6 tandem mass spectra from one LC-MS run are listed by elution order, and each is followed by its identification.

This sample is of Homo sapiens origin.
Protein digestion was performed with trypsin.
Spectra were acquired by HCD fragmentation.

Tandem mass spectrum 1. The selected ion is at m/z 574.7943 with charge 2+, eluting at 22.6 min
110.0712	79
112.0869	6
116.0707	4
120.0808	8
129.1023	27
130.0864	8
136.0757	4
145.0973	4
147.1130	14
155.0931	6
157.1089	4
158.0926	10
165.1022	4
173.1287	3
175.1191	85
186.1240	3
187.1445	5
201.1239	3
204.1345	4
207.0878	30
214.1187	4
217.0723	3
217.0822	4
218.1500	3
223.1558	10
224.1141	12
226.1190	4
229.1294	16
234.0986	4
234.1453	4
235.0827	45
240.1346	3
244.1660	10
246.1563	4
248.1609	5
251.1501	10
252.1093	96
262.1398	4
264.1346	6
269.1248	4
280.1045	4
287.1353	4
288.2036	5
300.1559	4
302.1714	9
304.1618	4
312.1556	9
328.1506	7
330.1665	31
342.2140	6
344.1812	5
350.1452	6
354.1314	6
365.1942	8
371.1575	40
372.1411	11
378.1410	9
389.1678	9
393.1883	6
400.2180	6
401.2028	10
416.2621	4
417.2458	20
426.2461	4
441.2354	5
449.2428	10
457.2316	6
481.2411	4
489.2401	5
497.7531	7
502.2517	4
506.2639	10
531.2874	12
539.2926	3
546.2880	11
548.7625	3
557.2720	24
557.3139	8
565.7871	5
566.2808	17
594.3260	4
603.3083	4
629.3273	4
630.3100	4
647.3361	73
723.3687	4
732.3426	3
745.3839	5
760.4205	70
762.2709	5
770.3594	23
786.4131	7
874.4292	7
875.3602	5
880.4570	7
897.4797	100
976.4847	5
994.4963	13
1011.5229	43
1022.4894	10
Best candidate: HNHITELER
How sure: 0.99
Formula: C48H77N17O16 | Monoisotopic mass: 1147.5734 Da | Backbone bonds with an ion: 8 of 8 | Source protein: Leucine-rich repeat transmembrane neuronal protein 2 (LRRTM2, O43300) | Residues: 70-78
Peak identities: {"110.0712": "imm(H)", "112.0869": "imm(R-NH3)", "157.1089": "y1-H2O", "158.0926": "y1-NH3", "175.1191": "y1", "223.1558": "HI-CO internal", "224.1141": "a2", "234.0986": "b2-H2O", "235.0827": "b2-NH3", "251.1501": "HI internal", "252.1093": "b2", "287.1353": "y2-NH3", "304.1618": "y2", "344.1812": "ITE internal", "365.1942": "NHI internal", "371.1575": "b3-H2O", "372.1411": "b3-NH3", "389.1678": "b3", "400.2180": "y3-NH3", "417.2458": "y3", "449.2428": "y7²⁺", "481.2411": "HITE internal", "497.7531": "y8-NH3²⁺", "502.2517": "b4", "506.2639": "y8²⁺", "546.2880": "y4", "565.7871": "parent-H2O²⁺", "566.2808": "parent-NH3²⁺", "629.3273": "y5-H2O", "630.3100": "y5-NH3", "647.3361": "y5", "732.3426": "b6", "760.4205": "y6", "880.4570": "y7-NH3", "897.4797": "y7", "994.4963": "y8-NH3", "1011.5229": "y8"}

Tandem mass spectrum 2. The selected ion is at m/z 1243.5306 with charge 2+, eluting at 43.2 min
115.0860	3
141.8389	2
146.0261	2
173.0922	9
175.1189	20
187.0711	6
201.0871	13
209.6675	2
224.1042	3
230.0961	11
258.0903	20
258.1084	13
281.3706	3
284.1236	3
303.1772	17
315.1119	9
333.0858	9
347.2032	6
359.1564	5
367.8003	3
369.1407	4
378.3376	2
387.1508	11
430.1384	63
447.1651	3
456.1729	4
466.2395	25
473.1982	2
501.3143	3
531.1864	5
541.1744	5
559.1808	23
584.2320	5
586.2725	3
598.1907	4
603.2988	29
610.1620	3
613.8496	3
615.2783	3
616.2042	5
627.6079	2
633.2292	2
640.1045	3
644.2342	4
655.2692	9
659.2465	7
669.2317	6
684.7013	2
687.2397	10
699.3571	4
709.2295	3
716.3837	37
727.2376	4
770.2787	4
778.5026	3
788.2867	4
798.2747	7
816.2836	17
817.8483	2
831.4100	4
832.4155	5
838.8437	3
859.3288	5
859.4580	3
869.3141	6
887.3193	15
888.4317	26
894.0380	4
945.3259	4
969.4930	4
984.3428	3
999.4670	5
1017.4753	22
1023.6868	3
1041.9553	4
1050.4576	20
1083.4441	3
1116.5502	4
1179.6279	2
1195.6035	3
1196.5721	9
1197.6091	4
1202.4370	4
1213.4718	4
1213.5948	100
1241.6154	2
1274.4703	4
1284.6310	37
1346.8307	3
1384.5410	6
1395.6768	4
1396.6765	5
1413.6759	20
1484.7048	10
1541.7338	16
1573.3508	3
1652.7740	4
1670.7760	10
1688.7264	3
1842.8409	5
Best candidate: AEGEPC(+57.02)GDEGAEAPVEGDIHYQR
How sure: 0.99
Formula: C102H152N30O41S | Monoisotopic mass: 2485.0452 Da | Backbone bonds with an ion: 19 of 22 | Source protein: Vesicular inhibitory amino acid transporter (SLC32A1, Q9H598) | Residues: 65-87
Peak identities: {"173.0922": "a2", "175.1189": "y1", "187.0711": "EG internal", "201.0871": "b2", "230.0961": "PC(+57.02)-CO internal", "258.0903": "PC(+57.02) internal", "258.1084": "b3", "284.1236": "GEP internal", "303.1772": "y2", "315.1119": "PC(+57.02)G internal", "333.0858": "C(+57.02)GD internal", "359.1564": "a4", "369.1407": "b4-H2O", "387.1508": "b4", "430.1384": "PC(+57.02)GD internal", "466.2395": "y3", "559.1808": "PC(+57.02)GDE internal", "586.2725": "y4-NH3", "603.2988": "y4", "616.2042": "PC(+57.02)GDEG internal", "644.2342": "b6", "699.3571": "y5-NH3", "716.3837": "y5", "788.2867": "a8", "798.2747": "b8-H2O", "816.2836": "b8", "831.4100": "y6", "888.4317": "y7", "945.3259": "b9", "984.3428": "b10-H2O", "999.4670": "y8-H2O", "1017.4753": "y8", "1050.4576": "y19²⁺", "1083.4441": "b21-H2O²⁺", "1116.5502": "y9", "1196.5721": "y10-NH3", "1202.4370": "b12", "1213.5948": "y10", "1284.6310": "y11", "1395.6768": "y12-H2O", "1396.6765": "y12-H2O M+1", "1413.6759": "y12", "1484.7048": "y13", "1541.7338": "y14", "1652.7740": "y15-H2O", "1670.7760": "y15"}

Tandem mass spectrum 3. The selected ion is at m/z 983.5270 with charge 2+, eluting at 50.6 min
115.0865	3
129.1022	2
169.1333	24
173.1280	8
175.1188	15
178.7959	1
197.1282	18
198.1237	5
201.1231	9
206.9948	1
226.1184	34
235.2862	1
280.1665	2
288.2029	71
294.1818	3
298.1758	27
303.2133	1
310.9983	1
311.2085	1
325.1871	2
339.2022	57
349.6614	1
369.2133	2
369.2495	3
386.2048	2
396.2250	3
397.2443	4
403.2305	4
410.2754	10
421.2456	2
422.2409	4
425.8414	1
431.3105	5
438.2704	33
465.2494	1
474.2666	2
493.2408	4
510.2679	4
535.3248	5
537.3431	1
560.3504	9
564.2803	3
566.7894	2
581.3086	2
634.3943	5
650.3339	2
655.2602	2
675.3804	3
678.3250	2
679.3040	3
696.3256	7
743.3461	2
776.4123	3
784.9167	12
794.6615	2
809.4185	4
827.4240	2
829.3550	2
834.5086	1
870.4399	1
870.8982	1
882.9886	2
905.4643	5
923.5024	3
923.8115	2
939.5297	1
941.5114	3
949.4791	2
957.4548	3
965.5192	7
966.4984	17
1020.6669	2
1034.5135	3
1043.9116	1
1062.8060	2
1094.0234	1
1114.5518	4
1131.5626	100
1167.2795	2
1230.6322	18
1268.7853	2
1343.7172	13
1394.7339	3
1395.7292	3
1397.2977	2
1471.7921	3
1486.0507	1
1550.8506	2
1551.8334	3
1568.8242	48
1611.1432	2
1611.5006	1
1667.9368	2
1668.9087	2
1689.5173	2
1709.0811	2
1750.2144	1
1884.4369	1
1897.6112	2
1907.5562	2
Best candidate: SLPVPQLVPETEDEKKR as its M+1 isotope
How sure: 0.90
Formula: C86H145N23O29 | Monoisotopic mass: 1964.0579 Da | Backbone bonds with an ion: 13 of 16 | Source protein: Cytosolic acyl coenzyme A thioester hydrolase (ACOT7, O00154) | Residues: 341-357
Peak identities: {"169.1333": "PV-CO internal", "173.1280": "a2", "175.1188": "y1", "197.1282": "PV internal", "198.1237": "PQ-CO internal", "201.1231": "b2", "226.1184": "PQ internal", "280.1665": "b3-H2O", "294.1818": "PVP internal", "298.1758": "b3", "303.2133": "y2", "325.1871": "VPQ internal", "339.2022": "PQL internal", "369.2495": "a4", "397.2443": "b4", "422.2409": "PVPQ internal", "431.3105": "y3", "438.2704": "VPQL internal", "535.3248": "PVPQL internal", "560.3504": "y4", "634.3943": "PVPQLV internal", "675.3804": "y5", "784.9167": "y13²⁺", "834.5086": "b8", "905.4643": "y7", "1034.5135": "y8", "1131.5626": "y9", "1230.6322": "y10", "1343.7172": "y11", "1568.8242": "y13"}

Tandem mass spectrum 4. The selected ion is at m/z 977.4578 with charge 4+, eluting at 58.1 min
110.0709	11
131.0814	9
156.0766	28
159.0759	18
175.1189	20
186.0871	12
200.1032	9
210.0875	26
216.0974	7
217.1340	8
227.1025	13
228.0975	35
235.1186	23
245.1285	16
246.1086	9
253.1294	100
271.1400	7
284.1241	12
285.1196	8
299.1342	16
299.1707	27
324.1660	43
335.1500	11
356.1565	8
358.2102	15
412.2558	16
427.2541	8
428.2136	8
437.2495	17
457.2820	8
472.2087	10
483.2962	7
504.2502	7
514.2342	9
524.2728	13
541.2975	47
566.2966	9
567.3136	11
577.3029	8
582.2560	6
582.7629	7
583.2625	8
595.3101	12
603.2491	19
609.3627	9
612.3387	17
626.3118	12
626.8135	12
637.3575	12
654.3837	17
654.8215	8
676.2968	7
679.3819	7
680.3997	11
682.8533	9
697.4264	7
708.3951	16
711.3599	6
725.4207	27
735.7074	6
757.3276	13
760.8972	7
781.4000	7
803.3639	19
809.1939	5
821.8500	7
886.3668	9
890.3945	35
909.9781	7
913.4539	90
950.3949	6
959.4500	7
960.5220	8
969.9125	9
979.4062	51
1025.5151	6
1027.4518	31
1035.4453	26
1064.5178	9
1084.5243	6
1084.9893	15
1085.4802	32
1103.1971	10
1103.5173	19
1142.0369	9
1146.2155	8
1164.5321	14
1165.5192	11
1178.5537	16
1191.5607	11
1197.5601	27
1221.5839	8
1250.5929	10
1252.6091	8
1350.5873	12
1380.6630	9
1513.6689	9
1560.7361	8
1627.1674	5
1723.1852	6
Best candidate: ASSAGPEGGGVRPEQPFIVLGQEEYGEHHSSIMHC(+57.02)R as its M+1 isotope
How sure: 0.90
Formula: C166H253N51O55S2 | Monoisotopic mass: 3904.8010 Da | Backbone bonds with an ion: 20 of 35 | Source protein: WD repeat-containing protein 91 (WDR91, A4D1P6) | Residues: 380-415
Peak identities: {"110.0709": "imm(H)", "131.0814": "a2", "159.0759": "b2", "175.1189": "y1", "216.0974": "SAG internal", "228.0975": "b3-H2O", "246.1086": "b3", "271.1400": "GGGV internal", "284.1241": "GPE internal", "299.1342": "b4-H2O", "299.1707": "LGQ internal", "335.1500": "y2", "356.1565": "b5-H2O", "358.2102": "PFI internal", "428.2136": "LGQE internal", "457.2820": "PFIV internal", "472.2087": "y3", "514.2342": "y8²⁺", "582.2560": "b7-H2O", "582.7629": "y9²⁺", "583.2625": "y9²⁺ M+1", "603.2491": "y4", "757.3276": "y12²⁺", "803.3639": "y6", "821.8500": "y13²⁺", "886.3668": "y14²⁺", "890.3945": "y7", "909.9781": "b19-H2O²⁺", "950.3949": "y15²⁺", "959.4500": "y35⁴⁺", "969.9125": "y16-H2O²⁺", "1027.4518": "y8", "1035.4453": "y17²⁺", "1084.9893": "y18²⁺", "1164.5321": "y9", "1252.6091": "b14", "1350.5873": "y11", "1380.6630": "b15", "1513.6689": "y12"}

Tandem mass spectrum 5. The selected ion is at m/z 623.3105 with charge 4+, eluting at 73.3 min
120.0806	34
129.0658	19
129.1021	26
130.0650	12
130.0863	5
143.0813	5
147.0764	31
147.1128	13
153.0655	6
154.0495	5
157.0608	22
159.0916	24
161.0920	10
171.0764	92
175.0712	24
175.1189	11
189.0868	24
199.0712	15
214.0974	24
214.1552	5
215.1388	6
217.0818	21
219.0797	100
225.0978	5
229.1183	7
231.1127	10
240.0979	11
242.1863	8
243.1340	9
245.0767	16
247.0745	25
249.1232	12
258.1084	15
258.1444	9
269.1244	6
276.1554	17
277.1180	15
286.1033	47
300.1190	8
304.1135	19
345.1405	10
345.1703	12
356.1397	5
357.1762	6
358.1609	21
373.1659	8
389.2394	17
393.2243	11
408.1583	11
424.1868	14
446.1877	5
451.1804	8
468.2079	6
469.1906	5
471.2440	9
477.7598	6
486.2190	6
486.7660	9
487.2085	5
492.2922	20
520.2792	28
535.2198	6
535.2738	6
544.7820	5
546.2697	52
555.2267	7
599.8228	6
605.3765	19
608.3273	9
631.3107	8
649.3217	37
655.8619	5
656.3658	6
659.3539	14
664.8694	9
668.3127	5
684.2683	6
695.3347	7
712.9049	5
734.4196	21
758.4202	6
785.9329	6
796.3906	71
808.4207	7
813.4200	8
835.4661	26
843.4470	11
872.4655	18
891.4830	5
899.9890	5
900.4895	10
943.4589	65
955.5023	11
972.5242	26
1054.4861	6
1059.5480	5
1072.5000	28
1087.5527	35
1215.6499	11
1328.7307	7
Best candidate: DMTSEQLDEILKN(+0.98)HTEIVFAR
How sure: 0.99
Formula: C107H172N28O38S | Monoisotopic mass: 2489.2108 Da | Backbone bonds with an ion: 14 of 20 | Source protein: Sodium/potassium-transporting ATPase subunit alpha-2 (ATP1A2, P50993) | Residues: 669-689
Peak identities: {"120.0806": "imm(F)", "175.1189": "y1", "219.0797": "a2", "247.0745": "b2", "345.1405": "SEQ internal", "357.1762": "QLD internal", "358.1609": "LDE internal", "393.2243": "y3", "446.1877": "TSEQ internal", "471.2440": "LDEI internal", "477.7598": "y8-H2O²⁺", "486.2190": "EQLD internal", "486.7660": "y8²⁺", "492.2922": "y4", "535.2738": "y9-H2O²⁺", "605.3765": "y5", "608.3273": "y10²⁺", "655.8619": "y11-H2O²⁺", "656.3658": "y11-H2O²⁺ M+1", "664.8694": "y11²⁺", "712.9049": "y12-NH3²⁺", "734.4196": "y6", "785.9329": "y13²⁺", "835.4661": "y7", "843.4470": "y14²⁺", "891.4830": "y15-NH3²⁺", "899.9890": "y15²⁺", "900.4895": "y15²⁺ M+1", "955.5023": "y8-NH3", "972.5242": "y8", "1087.5527": "y9", "1215.6499": "y10", "1328.7307": "y11"}
Another precursor seems to contribute: SSEFFEMLEK, charge 2, m/z 623.79; its peaks: y1 147.1128, b2 175.0712, y2 276.1554, b3 304.1135, y3 389.2394, b4 451.1804, y4 520.2792, y5 649.3217, y6 796.3906, y7 943.4589, y8 1072.5000

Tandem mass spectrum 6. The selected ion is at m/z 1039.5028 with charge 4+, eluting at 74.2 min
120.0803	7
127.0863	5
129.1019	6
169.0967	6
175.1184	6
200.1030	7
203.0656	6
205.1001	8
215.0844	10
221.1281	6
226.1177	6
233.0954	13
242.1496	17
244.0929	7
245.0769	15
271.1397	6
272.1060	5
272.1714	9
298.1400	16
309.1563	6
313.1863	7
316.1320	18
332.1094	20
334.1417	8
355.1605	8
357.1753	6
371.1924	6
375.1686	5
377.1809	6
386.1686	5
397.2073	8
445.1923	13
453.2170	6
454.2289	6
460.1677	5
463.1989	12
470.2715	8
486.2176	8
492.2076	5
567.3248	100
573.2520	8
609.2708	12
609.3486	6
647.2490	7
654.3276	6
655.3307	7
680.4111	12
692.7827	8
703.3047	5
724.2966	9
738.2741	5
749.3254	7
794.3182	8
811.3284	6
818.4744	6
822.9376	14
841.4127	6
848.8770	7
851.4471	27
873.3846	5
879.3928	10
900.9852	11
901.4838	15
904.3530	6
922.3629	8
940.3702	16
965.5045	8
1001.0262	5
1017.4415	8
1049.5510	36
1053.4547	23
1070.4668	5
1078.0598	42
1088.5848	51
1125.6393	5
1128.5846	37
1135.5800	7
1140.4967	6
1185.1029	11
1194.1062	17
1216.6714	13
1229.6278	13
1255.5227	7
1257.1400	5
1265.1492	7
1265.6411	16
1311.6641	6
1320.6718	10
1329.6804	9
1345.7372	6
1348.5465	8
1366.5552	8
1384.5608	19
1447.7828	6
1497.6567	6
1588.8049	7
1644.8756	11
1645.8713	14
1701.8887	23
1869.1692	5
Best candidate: MTTFQDSELSDELQAAMTGPAEVGPTTEKPSSHLPPTPR as its M+1 isotope
How sure: 0.90
Formula: C177H281N47O64S2 | Monoisotopic mass: 4152.9620 Da | Backbone bonds with an ion: 29 of 38 | Source protein: Caskin-1 (CASKIN1, Q8WXD9) | Residues: 649-687
Peak identities: {"120.0803": "imm(F)", "169.0967": "PA internal", "175.1184": "y1", "200.1030": "QA internal", "203.0656": "DS internal", "205.1001": "a2", "215.0844": "b2-H2O", "226.1177": "GPA internal", "233.0954": "b2", "242.1496": "LQ internal", "244.0929": "QD internal", "245.0769": "DE internal", "271.1397": "QAA internal", "272.1714": "y2", "298.1400": "PAE internal", "313.1863": "LQA internal", "316.1320": "b3-H2O", "332.1094": "DSE internal", "334.1417": "b3", "355.1605": "GPAE internal", "357.1753": "AEVG internal", "371.1924": "ELQ internal", "375.1686": "AAMT internal", "377.1809": "TFQ internal", "397.2073": "PAEV internal", "445.1923": "DSEL internal", "454.2289": "PAEVG internal", "460.1677": "QDSE internal", "463.1989": "b4-H2O", "470.2715": "y4", "486.2176": "DELQ internal", "492.2076": "TFQD internal", "567.3248": "y5", "609.2708": "b5", "680.4111": "y6", "724.2966": "b6", "811.3284": "b7", "822.9376": "y15²⁺", "851.4471": "y16²⁺", "900.9852": "y17²⁺", "901.4838": "y17²⁺ M+1", "922.3629": "b8-H2O", "940.3702": "b8", "965.5045": "y18²⁺", "1001.0262": "y19²⁺", "1049.5510": "y20²⁺", "1053.4547": "b9", "1078.0598": "y21²⁺", "1088.5848": "y10", "1128.5846": "y22²⁺", "1140.4967": "b10", "1185.1029": "y23-H2O²⁺", "1194.1062": "y23²⁺", "1216.6714": "y11", "1229.6278": "y24²⁺", "1255.5227": "b11", "1265.1492": "y25²⁺", "1265.6411": "y25²⁺ M+1", "1320.6718": "y26-NH3²⁺", "1366.5552": "b12-H2O", "1384.5608": "b12", "1497.6567": "b13", "1644.8756": "y15", "1645.8713": "y15 M+1", "1701.8887": "y16"}